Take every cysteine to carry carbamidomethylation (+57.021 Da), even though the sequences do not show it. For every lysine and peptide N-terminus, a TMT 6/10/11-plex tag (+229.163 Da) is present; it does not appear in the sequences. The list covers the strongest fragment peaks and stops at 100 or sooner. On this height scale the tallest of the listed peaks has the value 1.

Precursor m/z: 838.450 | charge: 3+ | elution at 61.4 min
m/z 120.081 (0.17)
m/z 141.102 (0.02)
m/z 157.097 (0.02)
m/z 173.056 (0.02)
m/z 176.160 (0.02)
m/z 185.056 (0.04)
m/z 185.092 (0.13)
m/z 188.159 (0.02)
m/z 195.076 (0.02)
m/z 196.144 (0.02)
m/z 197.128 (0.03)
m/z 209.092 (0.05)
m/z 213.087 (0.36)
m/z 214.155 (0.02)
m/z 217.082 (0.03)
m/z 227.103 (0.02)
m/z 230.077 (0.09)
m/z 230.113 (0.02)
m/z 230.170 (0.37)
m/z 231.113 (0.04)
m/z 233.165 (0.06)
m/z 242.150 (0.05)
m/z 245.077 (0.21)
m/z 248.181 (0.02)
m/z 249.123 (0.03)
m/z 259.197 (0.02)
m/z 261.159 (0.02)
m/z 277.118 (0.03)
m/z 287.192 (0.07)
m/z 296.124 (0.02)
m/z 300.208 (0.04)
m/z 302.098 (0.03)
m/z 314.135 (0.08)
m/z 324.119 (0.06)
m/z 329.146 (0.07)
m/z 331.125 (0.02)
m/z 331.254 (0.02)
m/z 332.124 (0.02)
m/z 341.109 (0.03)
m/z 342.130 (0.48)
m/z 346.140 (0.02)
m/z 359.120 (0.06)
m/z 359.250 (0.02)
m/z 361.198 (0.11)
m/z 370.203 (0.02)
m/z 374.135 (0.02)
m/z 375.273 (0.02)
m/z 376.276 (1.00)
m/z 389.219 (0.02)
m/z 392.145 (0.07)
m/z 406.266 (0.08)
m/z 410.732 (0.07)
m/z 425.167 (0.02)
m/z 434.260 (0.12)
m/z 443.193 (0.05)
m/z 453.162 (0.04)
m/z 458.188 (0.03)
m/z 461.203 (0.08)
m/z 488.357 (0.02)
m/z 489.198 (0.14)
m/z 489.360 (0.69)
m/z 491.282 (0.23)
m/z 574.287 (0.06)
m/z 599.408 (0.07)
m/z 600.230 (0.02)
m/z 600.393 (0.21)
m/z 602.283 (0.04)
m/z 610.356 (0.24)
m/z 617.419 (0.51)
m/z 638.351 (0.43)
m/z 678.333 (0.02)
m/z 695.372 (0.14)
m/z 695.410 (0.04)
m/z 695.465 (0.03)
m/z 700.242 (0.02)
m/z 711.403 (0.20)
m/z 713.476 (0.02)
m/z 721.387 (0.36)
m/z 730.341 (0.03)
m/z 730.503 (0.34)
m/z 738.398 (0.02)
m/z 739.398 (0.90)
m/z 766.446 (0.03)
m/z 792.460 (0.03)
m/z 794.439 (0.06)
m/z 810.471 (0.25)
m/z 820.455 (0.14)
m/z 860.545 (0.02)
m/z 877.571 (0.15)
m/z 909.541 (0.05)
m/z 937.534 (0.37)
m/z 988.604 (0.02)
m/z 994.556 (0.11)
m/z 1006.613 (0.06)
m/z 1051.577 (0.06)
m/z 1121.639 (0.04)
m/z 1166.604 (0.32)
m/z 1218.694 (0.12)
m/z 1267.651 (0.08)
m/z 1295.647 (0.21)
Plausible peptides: {"GFGFTVVGGDEPDEFLQIK": "99%"}
PTMs: only the fixed ones; Molecular formula: C111[13C]8H179N23[15N]2O34; Calculated mass: 2512.3255 Da; Explained intensity: 86%; Order not fixed by the main ion series: none
Fragment ions: 120.081: imm F | 157.097: VG internal | 173.056: GD internal | 185.092: PD-CO internal | 209.092: EP-H2O internal | 213.087: PD internal | 214.155: LQ-CO internal | 217.082: DE-CO internal | 227.103: EP internal | 230.077: GGD internal | 230.170: tag ion | 231.113: FT-H2O internal | 233.165: FL-CO internal | 242.150: LQ internal | 245.077: DE internal | 249.123: FT internal | 259.197: a1 | 261.159: FL internal | 277.118: EF internal | 287.192: b1 | 302.098: GDE internal | 324.119: DEP-H2O internal | 329.146: VGGD internal | 342.130: DEP internal | 359.120: GGDE internal | 359.250: y1-NH3 | 374.135: DEF-H2O internal | 376.276: y1 | 389.219: FLQ internal | 392.145: DEF internal | 406.266: a2 | 434.260: b2 | 489.198: PDEF internal | 489.360: y2 | 491.282: b3 | 599.408: y3-H2O | 600.393: y3-NH3 | 602.283: PDEFL internal | 610.356: a4 | 617.419: y3 | 638.351: b4 | 711.403: a5 | 713.476: y4-NH3 | 721.387: b5-H2O | 730.341: PDEFLQ internal | 730.503: y4 | 739.398: b5 | 820.455: b6-H2O | 860.545: y5-NH3 | 877.571: y5 | 909.541: a7 | 937.534: b7 | 988.604: y6-H2O | 994.556: b8 | 1006.613: y6 | 1051.577: b9 | 1121.639: y7 | 1166.604: b10 | 1218.694: y8 | 1267.651: a11 | 1295.647: b11

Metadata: In terms of species, the sample is from Rattus norvegicus. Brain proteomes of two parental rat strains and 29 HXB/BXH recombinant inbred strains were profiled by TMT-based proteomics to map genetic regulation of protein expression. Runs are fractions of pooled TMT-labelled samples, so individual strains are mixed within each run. Sample details: material: whole brain. Protein digestion was performed with trypsin. The mass spectrometer used was Orbitrap Fusion, with HCD as the fragmentation method.